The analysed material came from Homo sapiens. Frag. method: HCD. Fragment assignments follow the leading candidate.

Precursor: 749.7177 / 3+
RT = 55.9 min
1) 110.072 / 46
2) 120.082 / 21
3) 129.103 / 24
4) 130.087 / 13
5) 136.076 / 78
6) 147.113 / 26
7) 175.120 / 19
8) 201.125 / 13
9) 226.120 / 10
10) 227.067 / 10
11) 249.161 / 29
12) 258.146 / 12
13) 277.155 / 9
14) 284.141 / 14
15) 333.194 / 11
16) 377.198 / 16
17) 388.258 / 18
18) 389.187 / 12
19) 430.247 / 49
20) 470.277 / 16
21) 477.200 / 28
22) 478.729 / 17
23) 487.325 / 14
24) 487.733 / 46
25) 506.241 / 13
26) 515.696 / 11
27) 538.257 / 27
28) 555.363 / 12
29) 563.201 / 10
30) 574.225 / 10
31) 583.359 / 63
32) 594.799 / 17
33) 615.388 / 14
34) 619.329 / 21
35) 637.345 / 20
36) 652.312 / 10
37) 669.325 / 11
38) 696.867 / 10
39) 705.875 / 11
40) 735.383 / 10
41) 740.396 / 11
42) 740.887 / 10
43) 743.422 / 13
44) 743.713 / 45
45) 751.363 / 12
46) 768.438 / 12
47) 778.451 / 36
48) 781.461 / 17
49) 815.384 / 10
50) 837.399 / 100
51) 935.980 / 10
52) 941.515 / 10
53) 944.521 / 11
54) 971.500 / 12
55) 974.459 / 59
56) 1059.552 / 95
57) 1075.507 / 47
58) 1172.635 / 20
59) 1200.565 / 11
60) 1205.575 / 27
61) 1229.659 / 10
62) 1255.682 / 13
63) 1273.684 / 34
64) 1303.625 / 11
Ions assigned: 175.120 -> y1, 377.198 -> y3, 506.241 -> y4, 619.329 -> y5, 837.399 -> y7, 974.459 -> y8, 487.733 -> y8^2, 1075.507 -> y9, 538.257 -> y9^2, 594.799 -> y10^2, 1303.625 -> y11, 652.312 -> y11^2, 470.277 -> b4, 583.359 -> b5, 781.461 -> b7, 944.521 -> b8, 1059.552 -> b9, 1172.635 -> b10, 1273.684 -> b11, 637.345 -> b11^2, 705.875 -> b12^2, 935.980 -> b16^2, 971.500 -> b17^2, 478.729 -> y8-18^2, 1255.682 -> b11-18, 696.867 -> b12-18^2, 555.363 -> a5, 743.713 -> prec-18^3, 477.200 -> int. PTYD, 110.072 -> imm. H, 136.076 -> imm. Y
Leading candidate: RDVVLPTYDITHSMLEAMR (secure, 99%)
Chemical formula: C97H159N27O30S2
Monoisotopic mass: 2246.1188 Da
Error: +5.6 ppm
Source protein: Protein O-glucosyltransferase 3 (POGLUT3, Q7Z4H8)
Location: 269-287